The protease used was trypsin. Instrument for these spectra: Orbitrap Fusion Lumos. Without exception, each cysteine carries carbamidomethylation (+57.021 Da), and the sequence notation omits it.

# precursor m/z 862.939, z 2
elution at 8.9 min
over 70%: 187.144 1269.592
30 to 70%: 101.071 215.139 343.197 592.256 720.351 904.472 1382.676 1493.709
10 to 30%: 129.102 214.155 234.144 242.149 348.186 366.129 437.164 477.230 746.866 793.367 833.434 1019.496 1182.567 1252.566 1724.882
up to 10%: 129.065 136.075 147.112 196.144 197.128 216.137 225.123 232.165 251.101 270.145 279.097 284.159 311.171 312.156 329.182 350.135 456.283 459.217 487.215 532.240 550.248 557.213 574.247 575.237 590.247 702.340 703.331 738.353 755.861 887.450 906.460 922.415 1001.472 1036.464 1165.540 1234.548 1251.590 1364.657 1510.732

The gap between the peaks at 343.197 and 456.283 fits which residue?
The spacing comes out at 113.086. That corresponds to leucine or isoleucine (L/I), residue mass 113.084.

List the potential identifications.
TLQISYDALKDENSK
Confidence in the match: 99%

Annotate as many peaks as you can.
[(1269.592, "y11"), (187.144, "a2"), (343.197, "b3"), (101.071, "imm(Q)"), (1382.676, "y12"), (720.351, "y6"), (904.472, "y8"), (215.139, "b2"), (1493.709, "y13-NH3"), (592.256, "y5"), (1182.567, "y10"), (1019.496, "y9"), (242.149, "internal LQ"), (214.155, "internal LQ-CO"), (833.434, "y7"), (1252.566, "y11-NH3"), (477.230, "y4"), (437.164, "internal SYDA"), (366.129, "internal SYD"), (129.102, "y1-H2O"), (746.866, "y13-H2O²⁺"), (234.144, "y2"), (348.186, "y3"), (197.128, "b2-H2O"), (703.331, "y6-NH3"), (136.075, "imm(Y)"), (456.283, "b4"), (1364.657, "y12-H2O"), (459.217, "y4-H2O"), (1251.590, "y11-H2O"), (311.171, "internal QIS-H2O"), (147.112, "y1"), (887.450, "y8-NH3"), (329.182, "internal QIS"), (350.135, "internal YDA"), (574.247, "y5-H2O"), (702.340, "y6-H2O"), (251.101, "internal SY"), (216.137, "y2-H2O"), (487.215, "internal KDEN"), (1165.540, "y10-NH3"), (1510.732, "y13"), (279.097, "internal YD")]

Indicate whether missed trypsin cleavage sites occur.
Missed after K10; count 1.

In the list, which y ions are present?
y1, y2, y3, y4, y5, y6, y7, y8, y9, y10, y11, y12 and y13.

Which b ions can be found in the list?
b2, b3 and b4.